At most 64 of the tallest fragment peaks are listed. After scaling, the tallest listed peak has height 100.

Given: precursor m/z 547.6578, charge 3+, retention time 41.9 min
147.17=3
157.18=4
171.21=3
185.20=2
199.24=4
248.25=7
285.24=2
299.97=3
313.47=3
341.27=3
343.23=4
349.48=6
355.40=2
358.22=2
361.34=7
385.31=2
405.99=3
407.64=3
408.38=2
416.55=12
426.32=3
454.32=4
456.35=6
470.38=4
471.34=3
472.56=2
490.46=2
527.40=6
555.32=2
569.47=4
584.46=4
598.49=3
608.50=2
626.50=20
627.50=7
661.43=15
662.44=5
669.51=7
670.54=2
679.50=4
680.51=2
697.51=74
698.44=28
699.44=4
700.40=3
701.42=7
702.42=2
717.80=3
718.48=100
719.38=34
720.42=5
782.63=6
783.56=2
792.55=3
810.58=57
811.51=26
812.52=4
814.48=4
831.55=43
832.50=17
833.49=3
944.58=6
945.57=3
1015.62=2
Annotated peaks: 147.17 = y1 +K; 248.25 = y2 +T; 361.34 = y3 +L; 490.46 = y4 +E; 661.43 = y6 +NG; 718.48 = y7 +G; 831.55 = y8 +L; 416.55 = y8²⁺; 944.58 = y9 +I; 1015.62 = y10 +A; 355.40 = b3 +KII; 470.38 = b4 +D; 527.40 = b5 +G; 626.50 = b6 +V; 810.58 = b8 +AI; 405.99 = b8²⁺; 701.42 = y7-NH3; 608.50 = b6-H2O; 679.50 = b7-H2O; 792.55 = b8-H2O; 697.51 = b7 or b14²⁺; 627.50 = b6+i; 662.44 = y6+i; 702.42 = y7-NH3+i; 719.38 = y7+i; 811.51 = b8+i; 832.50 = y8+i; 945.57 = y9+i
Proposed sequence: KIIDGVAILGNGELTK
Match probability: 0.99
Modifications: none
Formula: C73H129N19O23
Monoisotopic mass: 1639.9509 Da
Precursor mass error: +0.4 ppm
Intensity explained: 77%
Source protein: Large ribosomal subunit protein uL15 (rplO, B8I7Z8)
Protein's organism: Ruminiclostridium cellulolyticum
Neutral mass: 1639.952 Da
Residues whose order the peaks leave open: K1-I3, N11-G12

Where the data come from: Conditions of this sample: organism: Ruminiclostridium cellulolyticum + Desulfovibrio vulgaris + Methanospirillum hungatei + Methanosaeta concilii; strain: H10 + Hildenborough + JF-1 + GP6; material: cells (quad-culture cell pellet); medium: modified VM medium with 10 g/L cellulose. The digesting enzyme was trypsin. Mass spectrometer: LTQ Orbitrap Elite. Fragmentation method: HCD. Fragment m/z values are accurate only to about 0.5.